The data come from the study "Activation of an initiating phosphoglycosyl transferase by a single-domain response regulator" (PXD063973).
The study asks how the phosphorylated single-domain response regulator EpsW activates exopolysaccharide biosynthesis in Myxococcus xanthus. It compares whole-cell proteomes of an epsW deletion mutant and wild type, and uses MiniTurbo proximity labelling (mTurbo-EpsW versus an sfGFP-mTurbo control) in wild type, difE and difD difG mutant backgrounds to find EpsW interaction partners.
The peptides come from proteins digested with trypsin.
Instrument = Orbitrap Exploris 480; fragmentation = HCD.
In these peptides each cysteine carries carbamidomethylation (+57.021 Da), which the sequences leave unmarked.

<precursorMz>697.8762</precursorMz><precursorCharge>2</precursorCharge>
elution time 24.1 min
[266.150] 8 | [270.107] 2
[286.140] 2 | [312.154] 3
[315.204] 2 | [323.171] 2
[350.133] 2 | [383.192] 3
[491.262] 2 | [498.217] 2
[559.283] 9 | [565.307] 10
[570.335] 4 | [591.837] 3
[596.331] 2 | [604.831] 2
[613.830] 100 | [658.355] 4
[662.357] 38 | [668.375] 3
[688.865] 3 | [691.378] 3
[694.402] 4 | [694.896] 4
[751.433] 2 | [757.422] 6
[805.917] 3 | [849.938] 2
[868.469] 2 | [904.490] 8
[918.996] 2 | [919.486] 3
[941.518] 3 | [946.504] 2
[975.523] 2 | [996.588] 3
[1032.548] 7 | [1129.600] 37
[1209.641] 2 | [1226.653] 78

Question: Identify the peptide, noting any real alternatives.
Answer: APPPGAFVVPGTER
Estimated probability: 99%

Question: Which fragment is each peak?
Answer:
b3 266.150
int PPGA 323.171
b6 491.262
y5 559.283
y11^2 565.307
y12-18^2 604.831
y12^2 613.830
y6 658.355
y13^2 662.357
parent-18^2 688.865
y7 757.422
y8 904.490
y9 975.523
y10 1032.548
y11 1129.600
y12 1226.653

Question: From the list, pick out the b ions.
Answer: b3 and b6.

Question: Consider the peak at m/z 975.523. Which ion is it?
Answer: m/z 975.523 is labelled y9, which refers to the last 9 residues (AFVVPGTER), charge 1+.

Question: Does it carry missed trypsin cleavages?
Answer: Zero.